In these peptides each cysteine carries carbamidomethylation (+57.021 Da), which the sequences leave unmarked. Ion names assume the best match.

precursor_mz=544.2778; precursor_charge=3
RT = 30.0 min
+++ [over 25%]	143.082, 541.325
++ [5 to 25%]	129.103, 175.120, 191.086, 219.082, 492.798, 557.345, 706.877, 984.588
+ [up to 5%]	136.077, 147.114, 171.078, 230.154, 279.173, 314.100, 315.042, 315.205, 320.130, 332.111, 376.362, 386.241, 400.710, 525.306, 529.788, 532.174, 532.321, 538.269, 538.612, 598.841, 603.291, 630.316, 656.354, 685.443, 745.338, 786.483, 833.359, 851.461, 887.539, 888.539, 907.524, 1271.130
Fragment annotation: {"175.120": "y1", "191.086": "a2", "219.082": "b2", "230.154": "int TK", "279.173": "y5^2+", "314.100": "int TDD-H2O", "320.130": "b3", "332.111": "int TDD", "492.798": "y9^2+", "525.306": "int PPTTK", "532.174": "b5-H2O", "532.321": "y10-H2O^2+", "538.269": "precursor-H2O^3+", "541.325": "y10^2+", "557.345": "y5", "598.841": "y11^2+", "656.354": "y12^2+", "685.443": "y6", "706.877": "y13^2+", "786.483": "y7", "887.539": "y8", "888.539": "y8 13C", "984.588": "y9"}
ID: SMTDDPPTTKPLTAR - 99%
PTMs: none
Chemical formula: C68H115N19O25S
Calculated monoisotopic mass: 1629.8032 Da
Observed mass: 1629.812 Da

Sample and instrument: The analysed material came from Homo sapiens. The method of fragmentation was HCD.